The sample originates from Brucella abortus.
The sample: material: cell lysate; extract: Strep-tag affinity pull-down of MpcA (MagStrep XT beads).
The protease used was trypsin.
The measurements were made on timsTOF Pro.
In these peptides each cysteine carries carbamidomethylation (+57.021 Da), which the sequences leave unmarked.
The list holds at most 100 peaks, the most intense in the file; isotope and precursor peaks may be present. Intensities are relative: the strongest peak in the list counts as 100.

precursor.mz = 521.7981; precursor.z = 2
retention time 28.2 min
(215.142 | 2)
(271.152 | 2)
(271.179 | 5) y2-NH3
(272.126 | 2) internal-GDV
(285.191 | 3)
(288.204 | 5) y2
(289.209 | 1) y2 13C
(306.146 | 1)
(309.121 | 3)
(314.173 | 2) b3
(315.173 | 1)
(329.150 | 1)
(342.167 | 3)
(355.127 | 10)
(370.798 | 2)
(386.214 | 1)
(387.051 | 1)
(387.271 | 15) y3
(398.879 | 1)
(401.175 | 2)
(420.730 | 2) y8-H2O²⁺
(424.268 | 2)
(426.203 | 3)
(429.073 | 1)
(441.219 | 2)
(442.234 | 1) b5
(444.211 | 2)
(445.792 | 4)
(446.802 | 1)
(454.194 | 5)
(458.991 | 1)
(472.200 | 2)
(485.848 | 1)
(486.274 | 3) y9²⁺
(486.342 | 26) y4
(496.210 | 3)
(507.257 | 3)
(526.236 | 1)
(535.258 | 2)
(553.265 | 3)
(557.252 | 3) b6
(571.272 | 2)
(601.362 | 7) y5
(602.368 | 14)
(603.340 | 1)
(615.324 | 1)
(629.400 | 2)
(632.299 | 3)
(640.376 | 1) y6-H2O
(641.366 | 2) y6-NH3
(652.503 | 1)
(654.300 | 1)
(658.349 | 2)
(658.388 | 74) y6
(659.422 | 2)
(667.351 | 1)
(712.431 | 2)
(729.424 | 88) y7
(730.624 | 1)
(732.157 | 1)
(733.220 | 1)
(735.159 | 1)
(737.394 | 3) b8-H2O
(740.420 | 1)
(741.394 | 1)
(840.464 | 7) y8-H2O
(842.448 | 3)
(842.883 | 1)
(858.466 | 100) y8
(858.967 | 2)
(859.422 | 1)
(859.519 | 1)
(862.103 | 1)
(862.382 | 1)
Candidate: AIEAGDVVIR (confidence 0.99)
Mods: none
Chemical formula: C45H79N13O15
Calculated monoisotopic mass: 1041.5819 Da
Precursor error: -0.2 ppm
Share of listed intensity explained: 75%
Backbone bonds with an ion: 8 of 9
Organism: Brucella abortus